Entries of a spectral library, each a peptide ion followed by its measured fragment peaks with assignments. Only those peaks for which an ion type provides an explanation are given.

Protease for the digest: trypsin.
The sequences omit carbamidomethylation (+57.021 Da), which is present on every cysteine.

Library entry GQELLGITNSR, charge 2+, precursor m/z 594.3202
86.099 187 Imm-L/I
101.072 59 Imm-Q
169.063 304 b2-NH3
171.116 92 internal-LG
175.120 154 y1
186.090 648 b2
197.132 99 internal-IT-H2O
215.139 148 internal-IT
243.138 132 internal-EL
245.127 140 y2-NH3
262.152 86 y2
272.161 137 internal-GIT
298.107 202 b3-NH3
315.135 214 b3
359.165 102 y3-NH3
411.191 81 b4-NH3
428.217 81 b4
460.222 86 y4-NH3
477.247 237 y4
590.328 130 y5
629.347 81 y6-H2O
647.346 999 y6
743.394 75 y7-NH3
760.443 510 y7
873.514 87 y8
1002.554 210 y9
Reliability: 0.99